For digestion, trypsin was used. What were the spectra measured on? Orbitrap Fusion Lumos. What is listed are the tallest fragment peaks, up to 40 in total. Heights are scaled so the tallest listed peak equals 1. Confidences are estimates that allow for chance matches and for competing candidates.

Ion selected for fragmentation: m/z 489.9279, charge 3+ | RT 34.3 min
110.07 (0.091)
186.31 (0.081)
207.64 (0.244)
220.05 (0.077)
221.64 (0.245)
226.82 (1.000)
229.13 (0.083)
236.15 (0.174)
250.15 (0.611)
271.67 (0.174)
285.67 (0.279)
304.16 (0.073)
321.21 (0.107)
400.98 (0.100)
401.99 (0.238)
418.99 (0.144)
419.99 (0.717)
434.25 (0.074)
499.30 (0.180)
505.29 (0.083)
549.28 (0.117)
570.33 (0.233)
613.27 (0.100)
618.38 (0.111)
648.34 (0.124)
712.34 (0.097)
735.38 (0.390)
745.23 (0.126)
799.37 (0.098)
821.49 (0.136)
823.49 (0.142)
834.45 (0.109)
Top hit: (+304.21)-HGAVSVM(+15.99)QYR (0.99)
Monoisotopic mass: 1466.7625 Da
Precursor error: -0.4 ppm
Matched intensity: 41%
Cleavages seen: 6 of 9
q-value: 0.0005
Measured neutral mass: 1466.762 Da
Order not shown by the fragments: M7-R10
What each peak is:
m/z 110.07: immonium H
m/z 221.64: b1++
m/z 250.15: b2++
m/z 285.67: b3++
m/z 499.30: b2
m/z 549.28: y4-CH4SO
m/z 570.33: b3
m/z 613.27: y4
m/z 648.34: y5-CH4SO
m/z 712.34: y5
m/z 735.38: y6-CH4SO
m/z 799.37: y6
m/z 834.45: y7-CH4SO